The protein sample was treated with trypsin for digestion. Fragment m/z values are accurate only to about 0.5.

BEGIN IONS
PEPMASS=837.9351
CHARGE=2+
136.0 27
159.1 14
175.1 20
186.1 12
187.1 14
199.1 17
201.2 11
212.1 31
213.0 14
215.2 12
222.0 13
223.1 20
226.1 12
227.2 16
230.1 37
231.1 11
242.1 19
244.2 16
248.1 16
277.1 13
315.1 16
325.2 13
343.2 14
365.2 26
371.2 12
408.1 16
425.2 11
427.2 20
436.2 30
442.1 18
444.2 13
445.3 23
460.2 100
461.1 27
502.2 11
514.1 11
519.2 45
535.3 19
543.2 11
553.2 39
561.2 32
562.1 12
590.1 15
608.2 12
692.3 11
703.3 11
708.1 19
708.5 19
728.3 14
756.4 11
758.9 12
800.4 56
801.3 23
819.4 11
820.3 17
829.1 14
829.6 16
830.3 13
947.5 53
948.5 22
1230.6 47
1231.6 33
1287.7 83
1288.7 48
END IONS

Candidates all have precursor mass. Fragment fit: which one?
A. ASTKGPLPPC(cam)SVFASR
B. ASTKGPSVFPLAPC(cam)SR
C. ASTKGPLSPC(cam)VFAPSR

Answer: B (ASTKGPSVFPLAPC(cam)SR). For the b and y ions, the match counts are 8 for A, 15 for B and 7 for C.

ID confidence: near certain, 99%
Marked peaks:
159.1 → b2
175.1 → y1
242.1 → b3-H2O
244.2 → y2-H2O
371.2 → b4-NH3
427.2 → b5-H2O
445.3 → b5
502.2 → y4-NH3
519.2 → y4
703.3 → y6
708.5 → y13++
728.3 → b8
758.9 → y14++
800.4 → y7
801.3 → y7 M+1
829.1 → precursor-H2O++
947.5 → y8
948.5 → y8 M+1
1230.6 → y11
1231.6 → y11 M+1
1287.7 → y12
1288.7 → y12 M+1